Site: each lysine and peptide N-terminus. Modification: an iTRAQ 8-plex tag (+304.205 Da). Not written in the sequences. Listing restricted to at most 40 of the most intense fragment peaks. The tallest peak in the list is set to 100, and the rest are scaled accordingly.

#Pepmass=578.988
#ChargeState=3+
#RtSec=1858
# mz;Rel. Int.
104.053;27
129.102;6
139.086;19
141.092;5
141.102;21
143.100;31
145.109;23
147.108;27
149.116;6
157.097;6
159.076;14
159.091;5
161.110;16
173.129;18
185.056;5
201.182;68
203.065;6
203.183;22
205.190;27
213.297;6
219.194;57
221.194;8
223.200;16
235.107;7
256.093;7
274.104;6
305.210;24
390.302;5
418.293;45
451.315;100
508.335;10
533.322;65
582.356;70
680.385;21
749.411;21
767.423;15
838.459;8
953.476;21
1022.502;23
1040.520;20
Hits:
#1 LDFSADSLMK - 99%
PTMs: only the fixed ones
Monoisotopic mass: 1733.9483 Da
Bonds covered: 9 of 9
Neutral mass: 1733.942 Da
Order not shown by the fragments: none
Marked peaks:
451.315 → y1
582.356 → y2
418.293 → b1
533.322 → b2
680.385 → b3
767.423 → b4
838.459 → b5
953.476 → b6
1040.520 → b7
749.411 → b4-H2O
1022.502 → b7-H2O
390.302 → a1
159.076 → SA internal
185.056 → DS-H2O internal
203.065 → DS internal
235.107 → FS internal
256.093 → SAD-H2O internal
274.104 → SAD internal
104.053 → M immonium
305.210 → whole tag

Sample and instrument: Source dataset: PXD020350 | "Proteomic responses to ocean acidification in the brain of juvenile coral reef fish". Source organism: Acanthochromis polyacanthus. Proteins were cut into peptides with trypsin. Data acquired on Q Exactive HF.